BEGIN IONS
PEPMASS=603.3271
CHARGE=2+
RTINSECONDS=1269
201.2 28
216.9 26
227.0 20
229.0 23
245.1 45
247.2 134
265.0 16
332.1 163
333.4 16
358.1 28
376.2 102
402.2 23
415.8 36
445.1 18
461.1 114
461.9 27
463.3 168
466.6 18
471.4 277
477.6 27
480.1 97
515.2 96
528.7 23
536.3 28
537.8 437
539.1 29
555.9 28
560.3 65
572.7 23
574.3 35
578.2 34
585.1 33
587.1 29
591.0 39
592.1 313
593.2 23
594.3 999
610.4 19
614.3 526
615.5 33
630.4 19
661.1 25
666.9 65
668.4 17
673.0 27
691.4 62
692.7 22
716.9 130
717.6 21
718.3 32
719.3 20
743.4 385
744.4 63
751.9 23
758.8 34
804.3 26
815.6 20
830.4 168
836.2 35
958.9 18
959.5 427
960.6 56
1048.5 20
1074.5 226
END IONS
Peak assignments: 247.2 = y(2) +DL | 376.2 = y(3) +E | 463.3 = y(4) +S | 592.1 = y(5) +E | 691.4 = y(6) +V | 804.3 = y(7) +L | 402.2 = b(2) +[+229.1629]-TA | 515.2 = b(3) +L | 614.3 = b(4) +V | 743.4 = b(5) +E | 830.4 = b(6) +S | 959.5 = b(7) +E | 1074.5 = b(8) +D | 229.0 = y(2)-H2O | 358.1 = y(3)-H2O | 574.3 = y(5)-H2O | 594.3 = prec-H2O++ | 593.2 = y(5) 13C | 615.5 = b(4) 13C | 744.4 = b(5) 13C | 960.6 = b(7) 13C
Peptide matches: {"[+229.1629]-TALVESEDL": "almost certain, 99%"}
Modifications: a TMT 6/10/11-plex tag on the N-terminus; Elemental formula: C49[13C]4H89N10[15N]O20; Calculated monoisotopic mass: 1204.6390 Da; Explained intensity: 64%; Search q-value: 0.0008; Protein: Palladin (PALLD, Q8WX93); Position in protein: 1375-1383; Taxon: Homo sapiens; Observed mass: 1204.640 Da; Peptide ends: one end was not made by the enzyme; Stretches of unproven order: T1-A2

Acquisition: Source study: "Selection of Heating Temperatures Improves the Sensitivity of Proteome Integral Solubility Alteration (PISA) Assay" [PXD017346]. The sample was prepared from Homo sapiens. Sample conditions: material: cell line lysate. Digestion of the proteins employed trypsin. These are CID spectra acquired on Orbitrap Fusion. Fragment tolerance: 0.5 m/z.